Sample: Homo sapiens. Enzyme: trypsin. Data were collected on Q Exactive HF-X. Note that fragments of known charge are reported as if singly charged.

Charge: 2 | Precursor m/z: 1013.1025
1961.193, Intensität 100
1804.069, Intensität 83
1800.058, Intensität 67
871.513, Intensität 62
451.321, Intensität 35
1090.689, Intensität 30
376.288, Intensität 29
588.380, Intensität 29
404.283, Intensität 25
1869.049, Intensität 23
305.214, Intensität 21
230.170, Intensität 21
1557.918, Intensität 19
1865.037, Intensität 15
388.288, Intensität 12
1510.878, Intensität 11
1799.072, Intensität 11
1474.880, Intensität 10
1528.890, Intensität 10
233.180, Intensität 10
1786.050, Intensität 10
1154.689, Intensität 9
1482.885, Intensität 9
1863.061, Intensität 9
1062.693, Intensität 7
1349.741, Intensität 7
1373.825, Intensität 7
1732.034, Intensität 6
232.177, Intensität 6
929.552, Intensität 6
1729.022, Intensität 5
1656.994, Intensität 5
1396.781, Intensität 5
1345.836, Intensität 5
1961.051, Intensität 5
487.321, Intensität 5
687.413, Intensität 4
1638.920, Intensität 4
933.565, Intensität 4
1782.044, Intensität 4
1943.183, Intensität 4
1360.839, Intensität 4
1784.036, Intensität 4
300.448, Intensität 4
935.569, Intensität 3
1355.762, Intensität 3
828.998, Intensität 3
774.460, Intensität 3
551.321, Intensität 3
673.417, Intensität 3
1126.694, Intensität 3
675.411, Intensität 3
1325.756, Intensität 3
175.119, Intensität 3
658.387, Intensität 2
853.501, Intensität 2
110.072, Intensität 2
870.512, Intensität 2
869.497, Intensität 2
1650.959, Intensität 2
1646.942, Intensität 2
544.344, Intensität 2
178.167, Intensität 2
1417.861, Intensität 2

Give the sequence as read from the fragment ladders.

A precursor at m/z 1013.1025 with charge 2+ means a neutral mass of 2024.190 Da.

y ladder, read from the C-terminal end, beginning with water plus a proton (19.018):
y1 451.321: +432.303 = K(+304.21)
y2 588.380: +137.059 = H
y3 774.460: +186.080 = W
y4 871.513: +97.053 = P
y6 1360.839: +489.326 = a gap (could be G + K(+304.21), in either order)
y7 1417.861: +57.022 = G
y8 1474.880: +57.019 = G
Interval from the last y ion to the full peptide (MH+): 550.32 = a gap (could be M(+15.99) + V, after taking off the terminal +304.21, in either order)

b series, reading in from the N-terminus, initial value a proton (1.007):
b1 404.283: +403.276 = V with the terminal +304.21
b2 551.321: +147.038 = M(+15.99)
b(n) 1154.689: +603.368 = a gap that this step does not resolve

Together the steps give (+304.21)-VM(+15.99)GG{489.326}PWHK(+304.21), with each open stretch written as its mass.

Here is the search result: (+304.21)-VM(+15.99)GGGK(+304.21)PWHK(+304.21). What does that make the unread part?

GK(+304.21) accounts for the 489.326 gap (calc. 489.324).
The peptide's calculated mass is 2024.181 Da.

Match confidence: confident
Marked peaks: immonium H = 110.072, tag ion = 305.214, a1 = 376.288, b1 = 404.283, y1 = 451.321, b2-CH4SO = 487.321, b3-CH4SO = 544.344, b2 = 551.321, y2 = 588.380, b5-CH4SO = 658.387, y3 = 774.460, y4-H2O = 853.501, y4 = 871.513, b6-CH4SO = 1090.689, a6 = 1126.694, b6 = 1154.689, y6 = 1360.839, b8-CH4SO = 1373.825, y7 = 1417.861, y8 = 1474.880, b9-CH4SO = 1510.878, y9-CH4SO = 1557.918